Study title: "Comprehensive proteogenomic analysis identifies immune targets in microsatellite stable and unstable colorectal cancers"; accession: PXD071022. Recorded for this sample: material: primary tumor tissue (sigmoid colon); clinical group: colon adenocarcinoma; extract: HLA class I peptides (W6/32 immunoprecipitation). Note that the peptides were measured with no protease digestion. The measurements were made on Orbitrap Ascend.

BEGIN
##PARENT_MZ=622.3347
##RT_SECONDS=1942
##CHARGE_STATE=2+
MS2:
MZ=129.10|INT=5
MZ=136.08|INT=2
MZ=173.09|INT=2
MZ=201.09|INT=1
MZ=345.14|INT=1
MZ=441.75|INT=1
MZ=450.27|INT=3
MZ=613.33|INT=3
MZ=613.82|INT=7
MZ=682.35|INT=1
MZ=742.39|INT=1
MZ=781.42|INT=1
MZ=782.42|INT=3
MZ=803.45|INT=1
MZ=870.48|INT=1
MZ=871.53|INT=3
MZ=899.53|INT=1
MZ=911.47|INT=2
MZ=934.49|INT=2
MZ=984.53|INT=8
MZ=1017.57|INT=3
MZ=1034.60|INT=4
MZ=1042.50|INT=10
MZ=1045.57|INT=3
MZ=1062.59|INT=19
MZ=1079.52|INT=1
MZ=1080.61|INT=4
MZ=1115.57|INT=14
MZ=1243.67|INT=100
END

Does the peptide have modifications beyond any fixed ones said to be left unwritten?
None to report.

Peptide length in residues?
Residues: 9.

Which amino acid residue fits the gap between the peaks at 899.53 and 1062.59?
Here the gap is 163.06, a match for tyrosine (Y) with its residue mass of 163.06.

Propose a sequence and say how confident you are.
KMNKRQLYY - 0.99

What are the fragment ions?
immonium Y 136.08 | y2 345.14 | b7-NH3++ 441.75 | b7++ 450.27 | precursor-H2O++ 613.33 | precursor-NH3++ 613.82 | y5 742.39 | y6 870.48 | a7 871.53 | b7 899.53 | y7 984.53 | a8 1034.60 | b8-NH3 1045.57 | b8 1062.59 | y8 1115.57 | precursor 1243.67

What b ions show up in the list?
b7 and b8.